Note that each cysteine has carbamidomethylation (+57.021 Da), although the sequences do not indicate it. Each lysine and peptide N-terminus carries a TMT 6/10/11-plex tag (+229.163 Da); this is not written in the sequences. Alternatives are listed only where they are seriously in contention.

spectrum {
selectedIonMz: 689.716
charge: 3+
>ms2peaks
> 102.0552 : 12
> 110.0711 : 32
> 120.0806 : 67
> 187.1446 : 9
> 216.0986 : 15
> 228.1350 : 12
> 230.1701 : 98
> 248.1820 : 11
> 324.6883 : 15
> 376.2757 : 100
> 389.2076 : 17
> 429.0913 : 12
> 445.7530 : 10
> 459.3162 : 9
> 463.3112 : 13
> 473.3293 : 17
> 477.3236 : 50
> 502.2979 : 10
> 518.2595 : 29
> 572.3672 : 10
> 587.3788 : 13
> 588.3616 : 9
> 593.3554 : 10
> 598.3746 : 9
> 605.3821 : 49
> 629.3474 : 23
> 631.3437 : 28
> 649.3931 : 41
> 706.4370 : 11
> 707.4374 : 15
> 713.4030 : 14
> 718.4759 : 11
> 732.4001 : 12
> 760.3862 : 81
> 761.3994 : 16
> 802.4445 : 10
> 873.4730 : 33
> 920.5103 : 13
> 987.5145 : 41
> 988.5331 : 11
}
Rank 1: CQLEINFNTLQTK
Est. probability: 99%
Mods: only the fixed ones; Formula: C85[13C]8H153N21[15N]2O27S; Bond coverage: 8 of 12; Neutral mass: 2066.126 Da; Order taken from the database: C1-Q2, F7-L10
Matched peaks:
102.06	immonium E
120.08	immonium F
216.10	internal-NT
228.14	internal-IN
230.17	tag ion
376.28	y1
459.32	y2-H2O
477.32	y2
518.26	b2
588.36	y3-NH3
605.38	y3
631.34	b3
760.39	b4
873.47	b5
987.51	b6

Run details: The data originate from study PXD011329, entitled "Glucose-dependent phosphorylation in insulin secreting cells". The sample was prepared from Rattus norvegicus. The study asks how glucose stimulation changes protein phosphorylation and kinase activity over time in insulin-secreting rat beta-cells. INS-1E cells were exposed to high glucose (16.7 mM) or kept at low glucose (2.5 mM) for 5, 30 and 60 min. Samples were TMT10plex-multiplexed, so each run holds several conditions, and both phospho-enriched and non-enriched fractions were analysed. The proteins underwent trypsin digestion. Acquired on LTQ Orbitrap Elite.